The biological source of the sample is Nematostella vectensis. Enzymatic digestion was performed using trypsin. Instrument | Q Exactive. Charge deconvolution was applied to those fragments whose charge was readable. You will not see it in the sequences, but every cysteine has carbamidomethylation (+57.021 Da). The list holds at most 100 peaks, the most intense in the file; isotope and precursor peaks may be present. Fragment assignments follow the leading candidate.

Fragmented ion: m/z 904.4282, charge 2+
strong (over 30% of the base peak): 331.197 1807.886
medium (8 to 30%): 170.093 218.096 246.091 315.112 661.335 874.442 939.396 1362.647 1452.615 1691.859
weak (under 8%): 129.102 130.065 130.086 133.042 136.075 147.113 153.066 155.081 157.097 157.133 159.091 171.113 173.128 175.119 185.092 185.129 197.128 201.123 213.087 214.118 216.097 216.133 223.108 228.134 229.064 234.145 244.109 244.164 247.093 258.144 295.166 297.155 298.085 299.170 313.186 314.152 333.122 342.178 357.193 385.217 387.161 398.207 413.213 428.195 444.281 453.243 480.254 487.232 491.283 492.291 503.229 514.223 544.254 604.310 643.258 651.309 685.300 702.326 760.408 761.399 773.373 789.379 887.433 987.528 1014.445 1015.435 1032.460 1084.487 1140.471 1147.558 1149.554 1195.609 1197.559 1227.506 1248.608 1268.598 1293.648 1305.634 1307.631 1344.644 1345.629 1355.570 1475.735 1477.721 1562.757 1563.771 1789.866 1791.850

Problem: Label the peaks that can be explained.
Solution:
147.113 y1 +K
234.145 y2 +S
331.197 y3 +P
444.281 y4 +I
604.310 y5 +C
661.335 y6 +G
760.408 y7 +V
874.442 y8 +N
987.528 y9 +L
1147.558 y10 +C
1248.608 y11 +T
1305.634 y12 +G
1362.647 y13 +G
1475.735 y14 +L
1562.757 y15 +S
246.091 b2 +NM
333.122 b3 +S
503.229 b5 +LG
129.102 y1-H2O
130.086 y1-NH3
216.133 y2-H2O
313.186 y3-H2O
1344.644 y13-H2O
1345.629 y13-NH3
773.373 y15-NH3(2+)
229.064 b2-NH3
315.112 b3-H2O
428.195 b4-H2O
218.096 a2
157.097 internal VG
171.113 internal LG
173.128 internal SL-CO
185.092 internal PS
201.123 internal SL
214.118 internal NV
216.097 internal GGT
228.134 internal LN
258.144 internal SLG
487.232 internal CLNV
133.042 imm(C(cam))
247.093 b2+i
1563.771 y15+i

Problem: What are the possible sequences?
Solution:
1) NMSLGGTCLNVGCIPSK (confident, 99%)

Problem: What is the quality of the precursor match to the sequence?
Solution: Calculation gives m/z 904.4286, hence an error of -0.5 ppm.

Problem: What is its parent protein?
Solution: Dihydrolipoyl dehydrogenase (NEMVEDRAFT_v1g177276, A7RFT6), residues 75 to 91.

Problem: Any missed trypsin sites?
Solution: Missed sites: 0.